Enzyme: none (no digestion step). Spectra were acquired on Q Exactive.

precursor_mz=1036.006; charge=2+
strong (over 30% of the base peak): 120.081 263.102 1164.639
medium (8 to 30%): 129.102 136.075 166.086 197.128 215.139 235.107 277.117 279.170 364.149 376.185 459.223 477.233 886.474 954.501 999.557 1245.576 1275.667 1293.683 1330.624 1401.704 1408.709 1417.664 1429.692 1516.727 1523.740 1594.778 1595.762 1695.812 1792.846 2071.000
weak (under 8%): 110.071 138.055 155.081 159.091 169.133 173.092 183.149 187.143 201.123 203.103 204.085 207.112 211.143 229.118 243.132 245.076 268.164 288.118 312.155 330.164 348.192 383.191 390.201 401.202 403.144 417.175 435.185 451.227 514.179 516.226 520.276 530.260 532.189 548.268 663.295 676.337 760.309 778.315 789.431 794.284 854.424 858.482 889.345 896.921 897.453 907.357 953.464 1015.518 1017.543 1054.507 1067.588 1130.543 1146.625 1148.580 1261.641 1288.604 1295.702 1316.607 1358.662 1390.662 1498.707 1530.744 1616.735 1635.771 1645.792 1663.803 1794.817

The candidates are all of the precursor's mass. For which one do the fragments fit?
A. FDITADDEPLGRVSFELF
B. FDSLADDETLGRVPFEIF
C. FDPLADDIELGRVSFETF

A, that is, FDITADDEPLGRVSFELF. Counting the matched b and y ions gives 24 for A, 8 for B and 3 for C.

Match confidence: 99%
Identified fragments: imm(F) (120.081), internal TA-H2O (155.081), y1 (166.086), internal TA (173.092), internal PL-CO (183.149), internal IT-CO (187.143), internal IT-H2O (197.128), internal DI-CO (201.123), internal PL (211.143), internal IT (215.139), internal DI (229.118), a2 (235.107), internal EL (243.132), internal DE (245.076), b2 (263.102), internal PLG (268.164), internal FE (277.117), y2 (279.170), internal TAD (288.118), internal DIT-H2O (312.155), internal DIT (330.164), a3 (348.192), internal SFE (364.149), b3 (376.185), y3-H2O (390.201), internal DITA (401.202), internal TADD (403.144), b4-H2O (459.223), b4 (477.233), a5 (520.276), b5-H2O (530.260), b5 (548.268), b6 (663.295), b7-H2O (760.309), b7 (778.315), b16^2+ (896.921), b8 (907.357), b17^2+ (953.464), y8 (954.501), y9 (1067.588), y10-H2O (1146.625), y10 (1164.639), y11-H2O (1275.667), y11 (1293.683), b12 (1330.624), a13 (1401.704), y12 (1408.709), b13 (1429.692), b14-H2O (1498.707), b14 (1516.727), y13 (1523.740), y14 (1594.778), b15-H2O (1645.792), b15 (1663.803), y15 (1695.812), b16 (1792.846), precursor (2071.000)